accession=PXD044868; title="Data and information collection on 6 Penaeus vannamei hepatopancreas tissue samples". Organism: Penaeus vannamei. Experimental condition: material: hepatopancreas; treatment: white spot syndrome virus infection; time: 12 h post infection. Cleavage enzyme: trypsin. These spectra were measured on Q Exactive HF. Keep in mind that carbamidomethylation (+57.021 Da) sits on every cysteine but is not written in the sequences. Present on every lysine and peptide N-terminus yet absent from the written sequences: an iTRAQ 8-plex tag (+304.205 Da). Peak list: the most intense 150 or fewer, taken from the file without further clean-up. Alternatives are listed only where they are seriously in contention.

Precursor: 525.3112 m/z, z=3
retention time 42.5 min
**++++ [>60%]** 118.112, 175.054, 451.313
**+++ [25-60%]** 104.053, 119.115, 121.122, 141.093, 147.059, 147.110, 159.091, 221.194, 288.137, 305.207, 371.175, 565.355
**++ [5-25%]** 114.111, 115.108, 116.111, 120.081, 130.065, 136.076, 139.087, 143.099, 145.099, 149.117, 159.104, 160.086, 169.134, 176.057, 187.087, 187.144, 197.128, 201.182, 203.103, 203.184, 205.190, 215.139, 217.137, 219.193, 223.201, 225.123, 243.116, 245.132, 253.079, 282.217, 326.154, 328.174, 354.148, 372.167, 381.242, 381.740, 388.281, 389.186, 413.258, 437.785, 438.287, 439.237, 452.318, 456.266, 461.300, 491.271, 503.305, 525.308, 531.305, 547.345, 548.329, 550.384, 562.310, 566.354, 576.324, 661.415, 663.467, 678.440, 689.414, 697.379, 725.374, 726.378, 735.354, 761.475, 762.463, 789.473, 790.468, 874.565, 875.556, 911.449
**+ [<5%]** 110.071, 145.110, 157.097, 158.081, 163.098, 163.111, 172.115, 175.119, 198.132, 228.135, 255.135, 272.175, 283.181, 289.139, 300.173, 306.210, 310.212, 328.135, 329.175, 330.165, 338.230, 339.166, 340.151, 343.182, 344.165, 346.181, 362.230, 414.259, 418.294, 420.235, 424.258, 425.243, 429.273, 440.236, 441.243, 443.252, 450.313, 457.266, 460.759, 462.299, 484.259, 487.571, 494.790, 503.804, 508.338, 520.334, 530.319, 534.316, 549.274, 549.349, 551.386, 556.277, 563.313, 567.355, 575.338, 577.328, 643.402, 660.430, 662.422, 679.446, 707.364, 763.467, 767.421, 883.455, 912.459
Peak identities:
y1	451.313
y2	550.384
y3	663.467
b1	362.230
b2	491.271
b3	562.310
b4	725.374
b5	911.449
b4-18	707.364
a3	534.316
a4	697.379
a5	883.455
prec^3	525.308
immonium Y	136.076
immonium W	159.091
reporter ion	114.111
reporter ion	115.108
reporter ion	116.111
reporter ion	118.112
reporter ion	119.115
reporter ion	121.122
y1+i	452.318
y2+i	551.386
b3+i	563.313
b4+i	726.378
b5+i	912.459
Top hit: GEAYWLVK
Match probability: 0.99
Competing matches: none
Chemical formula: C61[13C]14H116N16[15N]2O18
Theoretical neutral mass: 1572.9125 Da
Mass error: -0.5 ppm
Bond coverage: 7 of 7
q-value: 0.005
Stretches of unproven order: none